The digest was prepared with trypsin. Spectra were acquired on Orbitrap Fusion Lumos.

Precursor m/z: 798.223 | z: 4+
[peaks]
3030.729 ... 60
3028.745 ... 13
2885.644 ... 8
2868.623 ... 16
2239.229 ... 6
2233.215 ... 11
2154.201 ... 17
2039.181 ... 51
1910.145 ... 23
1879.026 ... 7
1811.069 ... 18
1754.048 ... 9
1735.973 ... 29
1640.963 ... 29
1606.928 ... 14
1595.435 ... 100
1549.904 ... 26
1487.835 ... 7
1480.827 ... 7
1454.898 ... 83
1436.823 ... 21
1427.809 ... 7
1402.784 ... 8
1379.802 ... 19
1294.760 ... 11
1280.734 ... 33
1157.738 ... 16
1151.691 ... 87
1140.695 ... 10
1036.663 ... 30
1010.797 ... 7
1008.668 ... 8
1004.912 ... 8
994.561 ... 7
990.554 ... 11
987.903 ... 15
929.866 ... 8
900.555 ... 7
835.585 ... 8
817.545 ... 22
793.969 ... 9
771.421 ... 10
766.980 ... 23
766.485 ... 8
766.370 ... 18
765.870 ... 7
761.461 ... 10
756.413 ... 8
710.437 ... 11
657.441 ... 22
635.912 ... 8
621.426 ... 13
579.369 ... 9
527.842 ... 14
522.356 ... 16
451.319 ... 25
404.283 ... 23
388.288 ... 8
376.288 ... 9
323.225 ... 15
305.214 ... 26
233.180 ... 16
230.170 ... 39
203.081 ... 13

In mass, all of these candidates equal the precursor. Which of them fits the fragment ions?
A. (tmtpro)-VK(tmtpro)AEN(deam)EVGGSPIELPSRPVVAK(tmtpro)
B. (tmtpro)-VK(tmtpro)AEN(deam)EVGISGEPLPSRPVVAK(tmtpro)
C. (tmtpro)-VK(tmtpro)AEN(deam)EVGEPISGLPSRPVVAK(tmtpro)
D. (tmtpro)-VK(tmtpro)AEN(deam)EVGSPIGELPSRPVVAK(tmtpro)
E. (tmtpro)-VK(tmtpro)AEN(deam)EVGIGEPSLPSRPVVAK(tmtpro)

Select E ((tmtpro)-VK(tmtpro)AEN(deam)EVGIGEPSLPSRPVVAK(tmtpro)). Count of matched b and y ions: 18 for A, 20 for B, 18 for C, 18 for D and 23 for E.

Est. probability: 0.99
Annotation: 451.319 is y1; 522.356 is y2; 621.426 is y3; 817.545 is y5; 1157.738 is y8; 579.369 is y8^2; 635.912 is y9^2; 1454.898 is y11; 1640.963 is y13; 1754.048 is y14; 1811.069 is y15; 1910.145 is y16; 2039.181 is y17; 2154.201 is y18; 404.283 is b1; 1036.663 is b4; 1151.691 is b5; 1280.734 is b6; 1379.802 is b7; 1436.823 is b8; 1549.904 is b9; 1606.928 is b10; 1735.973 is b11; 1140.695 is y8-NH3; 376.288 is a1; 1008.668 is a4; 793.969 is parent-NH3^4; 1595.435 is parent^2; 305.214 is intact tag